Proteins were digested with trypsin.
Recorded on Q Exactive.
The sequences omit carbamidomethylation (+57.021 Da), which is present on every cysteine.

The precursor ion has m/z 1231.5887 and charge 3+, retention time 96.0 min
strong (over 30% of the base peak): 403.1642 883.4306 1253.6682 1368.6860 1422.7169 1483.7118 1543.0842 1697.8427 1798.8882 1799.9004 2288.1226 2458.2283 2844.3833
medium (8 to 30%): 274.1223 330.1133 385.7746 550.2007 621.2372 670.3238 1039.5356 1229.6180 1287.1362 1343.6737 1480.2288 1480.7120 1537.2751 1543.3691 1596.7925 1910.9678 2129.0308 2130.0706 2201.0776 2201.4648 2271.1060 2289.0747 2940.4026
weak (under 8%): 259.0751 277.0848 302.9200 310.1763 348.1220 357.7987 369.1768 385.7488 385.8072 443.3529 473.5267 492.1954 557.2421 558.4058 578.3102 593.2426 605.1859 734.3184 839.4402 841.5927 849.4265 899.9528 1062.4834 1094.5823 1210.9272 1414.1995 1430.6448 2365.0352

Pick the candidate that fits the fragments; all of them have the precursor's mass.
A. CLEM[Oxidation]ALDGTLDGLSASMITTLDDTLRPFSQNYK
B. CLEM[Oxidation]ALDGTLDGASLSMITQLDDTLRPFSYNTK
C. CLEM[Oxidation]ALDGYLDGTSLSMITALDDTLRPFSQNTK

Answer: A
b and y ions with a match: 26 for A, 17 for B and 8 for C.

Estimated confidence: very high, 99%
Explained peaks: 310.18 y2+ | 883.43 y7+ | 1039.54 y8+ | 1253.67 y10+ | 1368.69 y11+ | 1483.71 y12+ | 1596.79 y13+ | 1697.84 y14+ | 849.43 y14++ | 1798.89 y15+ | 899.95 y15++ | 2130.07 y18+ | 2201.08 y19+ | 2288.12 y20+ | 2458.23 y22+ | 1229.62 y22++ | 1287.14 y23++ | 1343.67 y24++ | 2844.38 y26+ | 1422.72 y26++ | 1480.23 y27++ | 274.12 b2+ | 403.16 b3+ | 550.20 b4+ | 621.24 b5+ | 734.32 b6+ | 2271.11 y20-NH3+ | 1414.20 y26-NH3++ | 557.24 b5-CH4SO+ | 670.32 b6-CH4SO+ | 593.24 a5+ | 259.08 internal-EM[Oxidation]-H2O | 277.08 internal-EM[Oxidation] | 330.11 internal-EM[Oxidation]A-H2O | 348.12 internal-EM[Oxidation]A | 1799.90 y15+ isotope